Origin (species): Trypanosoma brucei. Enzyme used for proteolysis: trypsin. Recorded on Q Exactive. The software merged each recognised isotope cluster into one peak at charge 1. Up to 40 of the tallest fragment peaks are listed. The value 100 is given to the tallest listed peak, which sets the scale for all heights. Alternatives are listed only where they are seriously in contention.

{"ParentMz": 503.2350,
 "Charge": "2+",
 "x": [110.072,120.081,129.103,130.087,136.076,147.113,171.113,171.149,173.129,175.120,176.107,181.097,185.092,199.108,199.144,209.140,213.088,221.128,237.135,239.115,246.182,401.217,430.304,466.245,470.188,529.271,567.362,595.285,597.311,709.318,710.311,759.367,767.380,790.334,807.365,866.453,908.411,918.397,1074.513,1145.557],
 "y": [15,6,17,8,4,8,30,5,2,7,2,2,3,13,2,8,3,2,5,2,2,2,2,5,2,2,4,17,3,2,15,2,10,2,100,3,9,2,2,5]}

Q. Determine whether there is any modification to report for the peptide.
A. No, there is none to report.

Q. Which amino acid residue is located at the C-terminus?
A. R = arginine.

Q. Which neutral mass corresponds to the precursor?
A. It comes to 1004.455 Da, via (m/z − 1.00728) × 2.

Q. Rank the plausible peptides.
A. PTPDEQYR (confidence 99%)

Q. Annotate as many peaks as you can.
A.
Imm-Y: 136.076
a2: 171.113
y1: 175.120
b2-H2O: 181.097
internal-PD-CO: 185.092
b2: 199.108
internal-PD: 213.088
y3: 466.245
internal-PDEQ: 470.188
y4: 595.285
y5: 710.311
y6-NH3: 790.334
y6: 807.365
y7: 908.411

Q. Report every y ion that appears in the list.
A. y1, y3, y4, y5, y6 and y7.